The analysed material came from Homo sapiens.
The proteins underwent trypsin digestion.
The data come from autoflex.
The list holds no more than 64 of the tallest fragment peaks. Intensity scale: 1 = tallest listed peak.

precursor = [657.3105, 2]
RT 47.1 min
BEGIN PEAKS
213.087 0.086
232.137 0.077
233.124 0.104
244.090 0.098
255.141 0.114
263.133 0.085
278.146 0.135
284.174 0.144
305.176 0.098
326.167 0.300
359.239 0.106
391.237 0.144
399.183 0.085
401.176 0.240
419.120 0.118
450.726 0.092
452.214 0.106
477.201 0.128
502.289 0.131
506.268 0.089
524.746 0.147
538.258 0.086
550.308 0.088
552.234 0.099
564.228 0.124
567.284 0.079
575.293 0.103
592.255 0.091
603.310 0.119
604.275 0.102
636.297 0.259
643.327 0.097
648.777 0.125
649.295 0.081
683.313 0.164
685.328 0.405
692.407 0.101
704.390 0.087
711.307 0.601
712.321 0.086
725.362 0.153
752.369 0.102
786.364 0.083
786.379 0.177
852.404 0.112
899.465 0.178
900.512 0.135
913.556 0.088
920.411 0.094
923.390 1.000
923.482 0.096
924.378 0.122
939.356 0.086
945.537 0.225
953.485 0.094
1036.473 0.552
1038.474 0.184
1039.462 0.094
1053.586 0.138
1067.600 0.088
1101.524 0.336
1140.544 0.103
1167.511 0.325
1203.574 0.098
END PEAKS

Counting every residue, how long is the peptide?
It has 10 residues.

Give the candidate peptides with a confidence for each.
{"REDYFPDLMK": "99%"}

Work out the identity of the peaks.
391.237	y3
401.176	b3
506.268	y4
603.310	y5
683.313	a5
711.307	b5
923.390	b7
1036.473	b8
1167.511	b9

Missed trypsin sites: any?
1 (after R1).

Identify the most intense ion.
The ion b7 accounts for m/z 923.390: the first 7 residues (REDYFPD), charge 1+.

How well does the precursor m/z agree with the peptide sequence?
Expected m/z 657.3134; deviation -4.4 ppm.

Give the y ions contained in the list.
y3, y4 and y5.